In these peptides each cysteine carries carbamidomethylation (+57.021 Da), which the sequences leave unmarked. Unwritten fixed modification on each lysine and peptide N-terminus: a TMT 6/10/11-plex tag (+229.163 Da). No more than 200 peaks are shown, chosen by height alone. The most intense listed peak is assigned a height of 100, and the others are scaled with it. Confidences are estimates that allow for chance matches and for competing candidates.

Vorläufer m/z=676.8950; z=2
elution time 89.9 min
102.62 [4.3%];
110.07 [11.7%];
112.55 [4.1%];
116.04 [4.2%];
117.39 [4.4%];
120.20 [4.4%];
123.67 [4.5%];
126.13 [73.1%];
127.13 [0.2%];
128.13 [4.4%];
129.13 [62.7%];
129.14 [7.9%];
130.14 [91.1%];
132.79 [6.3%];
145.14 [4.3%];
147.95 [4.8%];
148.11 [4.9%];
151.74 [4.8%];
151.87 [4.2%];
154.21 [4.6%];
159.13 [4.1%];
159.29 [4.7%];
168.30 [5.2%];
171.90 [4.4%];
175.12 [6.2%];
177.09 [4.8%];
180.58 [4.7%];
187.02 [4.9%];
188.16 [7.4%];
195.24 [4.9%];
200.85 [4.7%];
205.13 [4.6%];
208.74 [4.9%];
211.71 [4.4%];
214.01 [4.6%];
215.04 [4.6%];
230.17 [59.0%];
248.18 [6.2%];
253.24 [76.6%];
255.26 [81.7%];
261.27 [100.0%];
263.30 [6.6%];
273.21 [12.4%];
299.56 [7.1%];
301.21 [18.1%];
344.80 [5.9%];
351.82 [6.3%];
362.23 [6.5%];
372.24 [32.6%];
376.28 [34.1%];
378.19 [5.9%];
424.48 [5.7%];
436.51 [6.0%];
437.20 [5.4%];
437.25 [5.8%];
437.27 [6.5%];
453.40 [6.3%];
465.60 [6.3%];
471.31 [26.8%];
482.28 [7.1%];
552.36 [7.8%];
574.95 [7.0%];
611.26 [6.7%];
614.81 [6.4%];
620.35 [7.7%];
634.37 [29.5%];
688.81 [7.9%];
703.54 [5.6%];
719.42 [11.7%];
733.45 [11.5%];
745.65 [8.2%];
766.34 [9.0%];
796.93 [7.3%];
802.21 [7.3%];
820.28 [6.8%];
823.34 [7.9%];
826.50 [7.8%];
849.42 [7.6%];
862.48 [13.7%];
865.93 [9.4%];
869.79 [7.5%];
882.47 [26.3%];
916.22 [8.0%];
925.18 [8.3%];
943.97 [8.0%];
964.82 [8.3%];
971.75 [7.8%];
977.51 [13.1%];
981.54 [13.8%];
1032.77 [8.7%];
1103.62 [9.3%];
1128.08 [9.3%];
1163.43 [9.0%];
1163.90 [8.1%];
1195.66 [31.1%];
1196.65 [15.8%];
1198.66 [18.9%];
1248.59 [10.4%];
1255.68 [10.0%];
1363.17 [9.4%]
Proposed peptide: AAVYVEDK - secure, 99%
Modifications: only the fixed ones | Precursor mass error: +0.1 ppm | Cleavages seen: 7 of 7 | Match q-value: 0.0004 | From protein: Neurabin (MGAL_10B001781, A0A8B6DH68) | Location: 755-762 | Measured neutral mass: 1351.775 Da | Order not shown by the fragments: none
Annotation: reporter = 126.13; reporter = 127.13; reporter = 128.13; reporter = 129.13; reporter = 129.14; reporter = 130.14; tag ion = 230.17; a1 = 273.21; b1 = 301.21; b2 = 372.24; y1 = 376.28; b3 = 471.31; y3 = 620.35; b4 = 634.37; y4 = 719.42; b5 = 733.45; b6 = 862.48; y5 = 882.47; b7 = 977.51; y6 = 981.54

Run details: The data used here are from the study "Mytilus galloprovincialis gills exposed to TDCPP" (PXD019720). Source organism: Mytilus galloprovincialis. The sample: run type: fraction series; material: gills; mixed conditions: control, solvent control (acetone) and TDCPP 10 µg/L at 7 and 28 days; extract: high pH reversed-phase peptide fraction; fraction: fraction 3. For digestion, trypsin was used. MS/MS acquired on LTQ Orbitrap Elite.